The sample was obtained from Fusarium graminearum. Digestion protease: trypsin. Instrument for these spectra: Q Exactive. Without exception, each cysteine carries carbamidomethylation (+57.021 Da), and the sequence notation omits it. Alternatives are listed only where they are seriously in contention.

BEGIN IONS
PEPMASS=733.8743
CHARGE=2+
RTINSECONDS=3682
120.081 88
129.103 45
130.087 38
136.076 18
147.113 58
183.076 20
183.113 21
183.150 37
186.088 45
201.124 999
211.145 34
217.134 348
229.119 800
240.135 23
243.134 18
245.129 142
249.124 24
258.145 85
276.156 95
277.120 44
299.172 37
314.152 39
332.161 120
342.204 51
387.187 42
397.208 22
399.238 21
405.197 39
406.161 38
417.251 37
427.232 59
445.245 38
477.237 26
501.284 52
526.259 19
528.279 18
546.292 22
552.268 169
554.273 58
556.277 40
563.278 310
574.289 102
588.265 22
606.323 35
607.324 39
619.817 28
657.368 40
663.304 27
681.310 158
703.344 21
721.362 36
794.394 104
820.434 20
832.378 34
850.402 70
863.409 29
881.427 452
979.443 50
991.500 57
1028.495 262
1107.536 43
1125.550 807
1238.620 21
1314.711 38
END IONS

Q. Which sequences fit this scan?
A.
1. DIIPFSIEFEEK (99%)

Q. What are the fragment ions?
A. Imm-F = 120.081; y1-H2O = 129.103; y1-NH3 = 130.087; y1 = 147.113; IP-CO internal = 183.150; a2 = 201.124; IP internal = 211.145; PF-CO internal = 217.134; b2 = 229.119; IE internal = 243.134; PF internal = 245.129; EF-CO internal = 249.124; y2-H2O = 258.145; y2 = 276.156; EF internal = 277.120; PFS-H2O internal = 314.152; PFS internal = 332.161; b3 = 342.204; y3-H2O = 387.187; y3 = 405.197; EFE internal = 406.161; IPFS internal = 445.245; FSIE internal = 477.237; y4 = 552.268; y9-H2O²⁺ = 554.273; y9²⁺ = 563.278; PFSIE internal = 574.289; y10²⁺ = 619.817; y5-H2O = 663.304; y5 = 681.310; PFSIEF internal = 721.362; y6 = 794.394; y7-H2O = 863.409; y7 = 881.427; y8 = 1028.495; y9-H2O = 1107.536; y9 = 1125.550
Likely interfering peptide: GQILVFTQPLIGNYGVPSAAR, 3+, precursor 734.41. Ions: b2 = 186.088; b3 = 299.172; y7 = 657.368; y8 = 820.434; y10 = 991.500; y13 = 1314.711